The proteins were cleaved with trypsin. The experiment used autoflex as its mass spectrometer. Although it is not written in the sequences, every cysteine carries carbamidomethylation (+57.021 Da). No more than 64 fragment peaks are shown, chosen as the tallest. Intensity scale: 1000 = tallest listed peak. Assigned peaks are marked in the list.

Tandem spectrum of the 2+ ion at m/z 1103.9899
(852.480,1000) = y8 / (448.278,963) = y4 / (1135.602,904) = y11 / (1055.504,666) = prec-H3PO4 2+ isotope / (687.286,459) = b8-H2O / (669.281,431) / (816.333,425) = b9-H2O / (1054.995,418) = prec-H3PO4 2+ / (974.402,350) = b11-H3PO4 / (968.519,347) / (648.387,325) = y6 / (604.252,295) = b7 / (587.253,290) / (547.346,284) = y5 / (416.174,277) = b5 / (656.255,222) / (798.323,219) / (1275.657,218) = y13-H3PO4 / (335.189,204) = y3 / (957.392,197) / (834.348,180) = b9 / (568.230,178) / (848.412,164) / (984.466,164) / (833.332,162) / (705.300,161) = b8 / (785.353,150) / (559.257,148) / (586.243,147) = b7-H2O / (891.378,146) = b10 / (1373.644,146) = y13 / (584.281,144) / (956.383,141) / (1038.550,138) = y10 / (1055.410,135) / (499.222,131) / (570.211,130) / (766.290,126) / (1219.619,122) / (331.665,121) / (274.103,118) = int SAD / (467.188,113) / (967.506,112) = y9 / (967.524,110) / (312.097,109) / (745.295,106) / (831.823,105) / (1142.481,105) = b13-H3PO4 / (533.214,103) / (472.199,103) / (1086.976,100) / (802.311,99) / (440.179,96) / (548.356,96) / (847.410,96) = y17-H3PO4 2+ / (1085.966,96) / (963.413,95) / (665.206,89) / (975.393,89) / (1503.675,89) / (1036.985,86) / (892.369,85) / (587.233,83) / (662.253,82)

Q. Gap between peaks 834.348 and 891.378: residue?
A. The interval measures 57.030 and matches glycine (G), residue mass 57.021.

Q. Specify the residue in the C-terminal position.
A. The residue is lysine (K).

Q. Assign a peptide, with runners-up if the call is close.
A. AASADSTTEGT(+79.97)PADGFTVLSTK [firm, 99%]

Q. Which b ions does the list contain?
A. b5, b7, b8, b9 and b10.